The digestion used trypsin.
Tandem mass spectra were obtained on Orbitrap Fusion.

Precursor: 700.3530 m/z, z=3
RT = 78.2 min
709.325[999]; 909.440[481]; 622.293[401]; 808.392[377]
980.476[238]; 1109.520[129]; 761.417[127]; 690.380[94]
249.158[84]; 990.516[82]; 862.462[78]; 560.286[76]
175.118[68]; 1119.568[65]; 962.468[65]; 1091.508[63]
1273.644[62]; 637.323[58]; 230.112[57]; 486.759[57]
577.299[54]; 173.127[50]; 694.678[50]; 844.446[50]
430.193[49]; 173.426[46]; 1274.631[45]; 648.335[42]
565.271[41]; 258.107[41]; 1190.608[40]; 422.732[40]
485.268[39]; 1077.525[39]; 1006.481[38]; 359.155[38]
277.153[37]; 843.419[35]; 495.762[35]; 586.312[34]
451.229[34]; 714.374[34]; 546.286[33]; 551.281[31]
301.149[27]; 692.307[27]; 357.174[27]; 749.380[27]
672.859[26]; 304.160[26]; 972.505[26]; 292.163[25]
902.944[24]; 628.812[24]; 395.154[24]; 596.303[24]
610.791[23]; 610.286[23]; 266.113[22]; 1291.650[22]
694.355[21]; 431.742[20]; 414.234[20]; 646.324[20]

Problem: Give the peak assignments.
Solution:
ion	m/z
y1+ +R	175.118
y2+ +E	304.160
y3+ +F	451.229
y4+ +N	565.271
y5+ +G	622.293
y6+ +S	709.325
y7+ +V	808.392
y8+ +T	909.440
y9+ +A	980.476
y10+ +E	1109.520
b2+ +IY	277.153
b5+ +KGD	577.299
b6+ +I	690.380
b7+ +A	761.417
b8+ +T	862.462
b9+ +Q	990.516
b9++	495.762
b10+ +E	1119.568
b10++	560.286
b11+ +A	1190.608
b12+ +T	1291.650
b12++	646.324
y9-H2O+	962.468
y10-H2O+	1091.508
y11-H2O++	610.286
y17-H2O++	902.944
b8-H2O++	422.732
b9-H2O+	972.505
b9-H2O++	486.759
b10-H2O++	551.281
b12-H2O+	1273.644
b12-NH3+	1274.631
b12-H2O++	637.323
a2+	249.158
parent-NH3+++	694.678
internal-TQ	230.112
internal-QE	258.107
internal-YK	292.163
internal-KGD	301.149
internal-GDIA	357.174
internal-TQE	359.155
internal-KGDI	414.234
internal-ATQE	430.193
y11-H2O++ iso1	610.791

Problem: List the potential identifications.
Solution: IYKGDIATQEATVSGNFER
Est. probability: 99%
Could also be: n/a

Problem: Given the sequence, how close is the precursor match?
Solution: That is an error of +1.9 ppm, since the calculated m/z is 700.3516.

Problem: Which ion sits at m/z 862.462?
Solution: The identity of the m/z 862.462 peak is b8+: the first 8 residues (IYKGDIAT), charge 1+.

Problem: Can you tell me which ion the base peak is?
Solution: m/z 709.325, ion y6+, the last 6 residues (SGNFER), charge 1+.

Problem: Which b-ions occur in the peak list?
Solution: b2, b5, b6, b7, b8, b9, b10, b11 and b12.